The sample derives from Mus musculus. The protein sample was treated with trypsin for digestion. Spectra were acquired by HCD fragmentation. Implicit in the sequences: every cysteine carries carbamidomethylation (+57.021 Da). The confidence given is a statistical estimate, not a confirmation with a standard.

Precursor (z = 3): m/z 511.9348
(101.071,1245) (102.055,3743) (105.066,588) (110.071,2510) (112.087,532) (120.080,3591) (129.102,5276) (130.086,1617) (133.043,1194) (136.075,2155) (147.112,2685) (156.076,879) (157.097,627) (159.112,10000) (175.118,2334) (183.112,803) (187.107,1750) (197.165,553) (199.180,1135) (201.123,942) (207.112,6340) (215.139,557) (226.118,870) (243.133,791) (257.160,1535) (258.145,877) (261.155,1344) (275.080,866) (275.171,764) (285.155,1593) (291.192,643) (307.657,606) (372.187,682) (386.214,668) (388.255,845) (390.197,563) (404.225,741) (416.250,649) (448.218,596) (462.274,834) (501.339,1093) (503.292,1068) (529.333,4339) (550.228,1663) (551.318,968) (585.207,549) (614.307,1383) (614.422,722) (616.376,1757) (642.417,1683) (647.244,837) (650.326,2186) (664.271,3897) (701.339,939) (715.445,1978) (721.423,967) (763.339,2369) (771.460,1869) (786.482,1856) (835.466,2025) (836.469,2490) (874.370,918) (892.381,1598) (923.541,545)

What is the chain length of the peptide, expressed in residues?
Number of residues: 13.

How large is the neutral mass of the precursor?
Using (m/z − 1.00728) × 3, the mass is 1532.783 Da.

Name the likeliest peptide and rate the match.
KVTSLLEVNCENK, almost certain

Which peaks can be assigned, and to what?
147.112 [y1+] | 261.155 [y2+] | 390.197 [y3+] | 550.228 [y4+] | 664.271 [y5+] | 763.339 [y6+] | 892.381 [y7+] | 416.250 [b4+] | 529.333 [b5+] | 642.417 [b6+] | 771.460 [b7+] | 129.102 [y1-H2O+] | 130.086 [y1-NH3+] | 372.187 [y3-H2O+] | 647.244 [y5-NH3+] | 874.370 [y7-H2O+] | 388.255 [a4+] | 501.339 [a5+] | 614.422 [a6+] | 102.055 [imm E] | 133.043 [imm C(cam)]

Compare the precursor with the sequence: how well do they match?
The theoretical m/z is 511.9362, which gives an error of -2.8 ppm.

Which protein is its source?
Platelet glycoprotein Ib alpha chain (Gp1ba, O35930), residues 24 to 36.

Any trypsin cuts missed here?
Number missed: 1, directly after K1.